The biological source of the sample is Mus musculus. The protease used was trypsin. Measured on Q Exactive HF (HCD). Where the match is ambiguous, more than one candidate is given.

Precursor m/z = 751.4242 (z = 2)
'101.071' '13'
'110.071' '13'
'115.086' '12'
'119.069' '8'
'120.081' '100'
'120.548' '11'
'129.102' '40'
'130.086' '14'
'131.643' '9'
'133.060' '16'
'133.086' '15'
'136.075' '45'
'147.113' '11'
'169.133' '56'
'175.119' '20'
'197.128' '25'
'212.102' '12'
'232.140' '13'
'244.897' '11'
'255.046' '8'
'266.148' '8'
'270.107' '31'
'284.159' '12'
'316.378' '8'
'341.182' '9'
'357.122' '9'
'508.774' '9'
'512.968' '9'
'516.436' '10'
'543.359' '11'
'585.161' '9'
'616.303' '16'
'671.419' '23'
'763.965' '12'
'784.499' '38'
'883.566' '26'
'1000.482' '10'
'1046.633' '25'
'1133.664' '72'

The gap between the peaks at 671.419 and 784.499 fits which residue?
The peaks are 113.080 apart, matching leucine or isoleucine (L/I) with residue mass 113.084.

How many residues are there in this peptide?
14 residues.

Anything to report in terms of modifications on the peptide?
No reportable modification.

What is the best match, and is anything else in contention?
GDPVSYVLQVLVGR 99%

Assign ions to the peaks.
101.07,imm. Q
136.08,imm. Y
175.12,y1
232.14,y2
266.15,internal-PVS-H2O
270.11,b3
284.16,internal-PVS
543.36,y5
671.42,y6
784.50,y7
883.57,y8
1046.63,y9
1133.66,y10

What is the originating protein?
Fibronectin type III domain-containing protein 3B (Fndc3b, Q6NWW9), residues 1085 to 1098.

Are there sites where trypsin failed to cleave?
No site was missed.